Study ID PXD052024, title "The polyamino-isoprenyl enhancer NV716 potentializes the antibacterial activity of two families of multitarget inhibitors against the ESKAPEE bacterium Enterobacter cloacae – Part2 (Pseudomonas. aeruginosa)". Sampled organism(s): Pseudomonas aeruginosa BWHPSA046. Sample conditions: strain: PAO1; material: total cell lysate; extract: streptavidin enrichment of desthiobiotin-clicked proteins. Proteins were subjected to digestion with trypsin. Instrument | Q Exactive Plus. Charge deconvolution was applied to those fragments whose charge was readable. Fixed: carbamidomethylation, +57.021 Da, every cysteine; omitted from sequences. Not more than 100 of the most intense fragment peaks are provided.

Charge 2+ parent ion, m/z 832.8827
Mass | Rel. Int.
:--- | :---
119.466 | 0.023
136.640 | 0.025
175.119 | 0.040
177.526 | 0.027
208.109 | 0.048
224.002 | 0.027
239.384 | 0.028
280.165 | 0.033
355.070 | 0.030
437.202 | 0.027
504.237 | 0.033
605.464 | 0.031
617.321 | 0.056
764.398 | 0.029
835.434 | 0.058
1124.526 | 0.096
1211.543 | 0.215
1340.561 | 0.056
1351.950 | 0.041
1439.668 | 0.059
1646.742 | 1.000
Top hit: QPVESCEAFLEAER
Reliability: 0.99
Mods: only the fixed ones; Calculated mass: 1663.7512 Da; Mass error: -0.2 ppm; Matched intensity: 36%; Cleavages seen: 9 of 13; Precursor neutral mass: 1663.751 Da; Residues whose order the peaks leave open: Q1-P2, C6-E7, E11-E13
Assignments: y1+ = 175.119, b2-H2O+ = 208.109, b4-NH3+ = 437.202, y4+ = 504.237, y5+ = 617.321, y6+ = 764.398, y7+ = 835.434, y9+ = 1124.526, y10+ = 1211.543, y11+ = 1340.561, y12+ = 1439.668